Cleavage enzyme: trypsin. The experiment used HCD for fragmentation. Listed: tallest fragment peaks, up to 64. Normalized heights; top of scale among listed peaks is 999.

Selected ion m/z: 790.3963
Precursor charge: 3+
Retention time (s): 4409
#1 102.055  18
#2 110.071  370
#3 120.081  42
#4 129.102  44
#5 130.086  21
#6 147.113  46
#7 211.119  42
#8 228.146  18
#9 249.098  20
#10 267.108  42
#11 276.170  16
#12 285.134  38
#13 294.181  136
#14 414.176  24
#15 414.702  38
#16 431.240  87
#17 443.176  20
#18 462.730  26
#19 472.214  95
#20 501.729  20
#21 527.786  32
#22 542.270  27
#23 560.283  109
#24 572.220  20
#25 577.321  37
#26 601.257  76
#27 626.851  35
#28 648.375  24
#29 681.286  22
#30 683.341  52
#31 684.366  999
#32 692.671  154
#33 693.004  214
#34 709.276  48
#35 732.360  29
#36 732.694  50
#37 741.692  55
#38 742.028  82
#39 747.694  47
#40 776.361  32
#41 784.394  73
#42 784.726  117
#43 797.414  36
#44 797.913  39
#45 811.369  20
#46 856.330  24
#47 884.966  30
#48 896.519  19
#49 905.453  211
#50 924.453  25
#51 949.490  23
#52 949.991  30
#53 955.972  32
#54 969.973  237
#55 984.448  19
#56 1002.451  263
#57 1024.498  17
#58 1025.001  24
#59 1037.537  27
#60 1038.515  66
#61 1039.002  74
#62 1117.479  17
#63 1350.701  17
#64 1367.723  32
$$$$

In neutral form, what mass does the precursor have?
Result 2368.167 Da; calc: (m/z − 1.00728) × 3.

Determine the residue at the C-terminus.
Lysine, i.e. K.

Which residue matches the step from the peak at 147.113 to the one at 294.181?
The difference is 147.068, which corresponds to phenylalanine (F), residue mass 147.068.

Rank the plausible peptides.
AREDEARLLVVDPETDEHFK, 99%

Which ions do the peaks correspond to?
684.366 = b12++, 110.071 = immonium H, 1002.451 = y8, 969.973 = b17++, 905.453 = b16++, 294.181 = y2, 784.726 = parent-NH3+++, 560.283 = y4, 472.214 = b4, 431.240 = y3, 601.257 = b5, 784.394 = parent-H2O+++, 709.276 = internal PETDEH, 147.113 = y1, 129.102 = y1-H2O, 267.108 = internal EH, 120.081 = immonium F, 211.119 = b2-NH3, 797.913 = b14++ isotope, 414.702 = b7++, 285.134 = internal HF, 577.321 = b10++, 797.414 = b14++, 626.851 = b11++, 776.361 = y6, 1367.723 = b12, 527.786 = b9++, 884.966 = y15++, 949.991 = y16++ isotope, 1037.537 = b9-NH3, 542.270 = y4-H2O, 462.730 = b8-NH3++, 924.453 = b8-NH3, 414.176 = internal EHF, 949.490 = y16++, 130.086 = y1-NH3, 501.729 = y8++, 811.369 = b7-NH3, 572.220 = internal PETDE, 249.098 = internal EH-H2O, 443.176 = internal DPET, 984.448 = y8-H2O, 102.055 = immonium E, 228.146 = b2, 1117.479 = y9, 1350.701 = b12-NH3, 276.170 = y2-H2O

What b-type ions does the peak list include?
b2, b4, b5, b7, b9, b10, b11, b12, b14, b16 and b17.

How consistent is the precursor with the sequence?
Theory gives m/z 790.3959; the error is then +0.5 ppm.

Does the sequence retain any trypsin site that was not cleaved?
Count: 2. Location: after R2 and R7.